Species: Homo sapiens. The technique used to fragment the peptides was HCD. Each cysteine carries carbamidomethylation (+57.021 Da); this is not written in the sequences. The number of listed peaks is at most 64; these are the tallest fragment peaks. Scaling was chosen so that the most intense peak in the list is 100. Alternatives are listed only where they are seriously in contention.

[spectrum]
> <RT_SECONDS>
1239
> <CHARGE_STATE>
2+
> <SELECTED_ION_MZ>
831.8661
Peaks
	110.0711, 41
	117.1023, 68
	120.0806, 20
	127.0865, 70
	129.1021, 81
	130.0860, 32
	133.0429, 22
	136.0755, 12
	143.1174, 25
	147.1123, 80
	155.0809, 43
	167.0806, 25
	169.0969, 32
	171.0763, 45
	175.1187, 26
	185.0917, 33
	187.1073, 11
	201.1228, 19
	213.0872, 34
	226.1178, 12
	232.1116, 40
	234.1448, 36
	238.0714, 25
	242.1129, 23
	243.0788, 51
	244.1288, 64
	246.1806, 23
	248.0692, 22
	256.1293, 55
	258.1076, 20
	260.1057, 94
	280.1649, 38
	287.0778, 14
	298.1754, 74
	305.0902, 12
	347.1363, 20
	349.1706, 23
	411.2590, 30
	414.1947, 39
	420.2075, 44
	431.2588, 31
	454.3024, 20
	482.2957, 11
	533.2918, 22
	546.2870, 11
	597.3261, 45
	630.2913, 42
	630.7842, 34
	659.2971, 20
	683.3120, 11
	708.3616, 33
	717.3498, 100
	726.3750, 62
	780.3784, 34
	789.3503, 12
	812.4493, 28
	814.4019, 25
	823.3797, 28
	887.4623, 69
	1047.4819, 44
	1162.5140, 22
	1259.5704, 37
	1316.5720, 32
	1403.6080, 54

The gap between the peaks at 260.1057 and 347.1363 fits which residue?
Taking the difference yields 87.0306, in agreement with serine (S), residue mass 87.0320.

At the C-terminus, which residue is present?
K = lysine.

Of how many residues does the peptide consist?
The peptide is 16 residues long.

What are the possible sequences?
VCSGPDCGLGNDNAVK, probability 0.99

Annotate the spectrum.
129.1021: y1-H2O, 130.0860: y1-NH3, 133.0429: Imm-C(cam), 147.1123: y1, 232.1116: a2, 242.1129: int(SGP), 246.1806: y2, 260.1057: b2, 287.0778: int(CSG-H2O), 305.0902: int(CSG), 347.1363: b3, 431.2588: y4, 546.2870: y5, 630.2913: y12^2+, 717.3498: y7, 887.4623: y9, 1047.4819: y10, 1162.5140: y11, 1259.5704: y12, 1316.5720: y13, 1403.6080: y14

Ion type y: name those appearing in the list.
y1, y2, y4, y5, y7, y9, y10, y11, y12, y13 and y14.

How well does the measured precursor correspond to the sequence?
The calculated value is m/z 831.8642, and the resulting error is +2.3 ppm.

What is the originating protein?
Rab proteins geranylgeranyltransferase component A 1 (CHM, P24386), residues 574 to 589.